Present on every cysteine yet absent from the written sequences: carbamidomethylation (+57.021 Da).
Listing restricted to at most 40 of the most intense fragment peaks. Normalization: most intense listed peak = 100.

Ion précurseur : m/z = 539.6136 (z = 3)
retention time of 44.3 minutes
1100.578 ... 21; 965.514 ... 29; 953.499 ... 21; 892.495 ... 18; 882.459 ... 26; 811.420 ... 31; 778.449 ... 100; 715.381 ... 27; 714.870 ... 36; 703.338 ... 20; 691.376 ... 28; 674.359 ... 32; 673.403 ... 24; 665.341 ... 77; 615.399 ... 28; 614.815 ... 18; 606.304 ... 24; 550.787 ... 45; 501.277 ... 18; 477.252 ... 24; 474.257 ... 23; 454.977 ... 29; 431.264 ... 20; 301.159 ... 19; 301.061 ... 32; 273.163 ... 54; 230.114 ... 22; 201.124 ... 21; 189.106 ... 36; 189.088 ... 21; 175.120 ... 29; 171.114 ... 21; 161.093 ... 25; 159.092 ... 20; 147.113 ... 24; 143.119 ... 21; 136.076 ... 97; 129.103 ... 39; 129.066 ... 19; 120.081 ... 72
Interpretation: TSVTQFAAHQENKR 99%
Elemental formula: C68H109N23O23 | Intensity explained: 37% | Source protein: DCC-interacting protein 13-beta (APPL2, Q8NEU8) | Position in protein: 561-574 | Measured neutral mass: 1615.819 Da
Ions assigned:
1100.578 ... 21 [unassigned]; 965.514 ... 29 [unassigned]; 953.499 ... 21 [y(8)]; 892.495 ... 18 [unassigned]; 882.459 ... 26 [y(7)]; 811.420 ... 31 [y(6)]; 778.449 ... 100 [unassigned]; 715.381 ... 27 [unassigned]; 714.870 ... 36 [y(12)^2+]; 703.338 ... 20 [unassigned]; 691.376 ... 28 [unassigned]; 674.359 ... 32 [y(5)]; 673.403 ... 24 [unassigned]; 665.341 ... 77 [y(11)^2+]; 615.399 ... 28 [unassigned]; 614.815 ... 18 [y(10)^2+]; 606.304 ... 24 [y(10)-17^2+]; 550.787 ... 45 [y(9)^2+]; 501.277 ... 18 [unassigned]; 477.252 ... 24 [y(8)^2+]; 474.257 ... 23 [unassigned]; 454.977 ... 29 [unassigned]; 431.264 ... 20 [unassigned]; 301.159 ... 19 [unassigned]; 301.061 ... 32 [unassigned]; 273.163 ... 54 [unassigned]; 230.114 ... 22 [unassigned]; 201.124 ... 21 [unassigned]; 189.106 ... 36 [unassigned]; 189.088 ... 21 [b(2)]; 175.120 ... 29 [y(1)]; 171.114 ... 21 [unassigned]; 161.093 ... 25 [a(2)]; 159.092 ... 20 [unassigned]; 147.113 ... 24 [unassigned]; 143.119 ... 21 [unassigned]; 136.076 ... 97 [unassigned]; 129.103 ... 39 [unassigned]; 129.066 ... 19 [unassigned]; 120.081 ... 72 [immonium F]

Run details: Sampled organism(s): Homo sapiens. Fragmentation by HCD.